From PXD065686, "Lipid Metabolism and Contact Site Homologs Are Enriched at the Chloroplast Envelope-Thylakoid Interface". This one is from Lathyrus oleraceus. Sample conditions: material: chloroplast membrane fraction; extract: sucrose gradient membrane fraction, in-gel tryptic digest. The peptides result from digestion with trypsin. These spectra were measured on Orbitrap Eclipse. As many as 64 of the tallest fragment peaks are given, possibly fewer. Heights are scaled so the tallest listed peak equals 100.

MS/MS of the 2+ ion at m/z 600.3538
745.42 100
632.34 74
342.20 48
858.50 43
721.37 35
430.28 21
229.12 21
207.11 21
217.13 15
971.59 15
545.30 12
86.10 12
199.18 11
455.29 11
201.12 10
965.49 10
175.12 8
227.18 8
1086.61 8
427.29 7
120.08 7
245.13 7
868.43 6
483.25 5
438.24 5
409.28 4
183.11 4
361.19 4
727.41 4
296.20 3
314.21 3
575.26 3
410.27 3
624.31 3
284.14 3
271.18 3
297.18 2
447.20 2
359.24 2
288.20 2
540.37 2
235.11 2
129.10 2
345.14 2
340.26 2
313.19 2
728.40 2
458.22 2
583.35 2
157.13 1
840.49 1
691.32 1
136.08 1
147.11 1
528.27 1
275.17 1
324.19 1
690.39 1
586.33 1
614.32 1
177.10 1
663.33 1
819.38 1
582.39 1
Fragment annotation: 175.12 [y1], 288.20 [y2], 359.24 [y3], 430.28 [y4], 545.30 [y5], 632.34 [y6], 745.42 [y7], 858.50 [y8], 971.59 [y9], 1086.61 [y10], 229.12 [b2], 342.20 [b3], 455.29 [b4], 271.18 [y2-NH3], 614.32 [y6-H2O], 727.41 [y7-H2O], 728.40 [y7-NH3], 840.49 [y8-H2O], 324.19 [b3-H2O], 201.12 [a2], 314.21 [a3], 427.29 [a4], 199.18 [internal LL-CO], 227.18 [internal LL], 340.26 [internal LLL], 345.14 [internal SDAA], 86.10 [imm(L/I)]
Sequence: LDLLLSDAALR (confidence 99%)
Modifications: none
Elemental formula: C53H94N14O17
Calculated monoisotopic mass: 1198.6921 Da
Error: +0.8 ppm
Matched intensity: 72%
Bonds covered: 10 of 10
Source protein: Adenylosuccinate synthetase, chloroplastic (PURA, A0A9D5AYP6)
Protein positions: 223-233
Likely co-fragmented peptide: SFPFPWYQK (2+, m/z 600.30): 147.11 [y1], 235.11 [b2], 275.17 [y2], 438.24 [y3], 624.31 [y4], 721.37 [y5], 868.43 [y6], 965.49 [y7]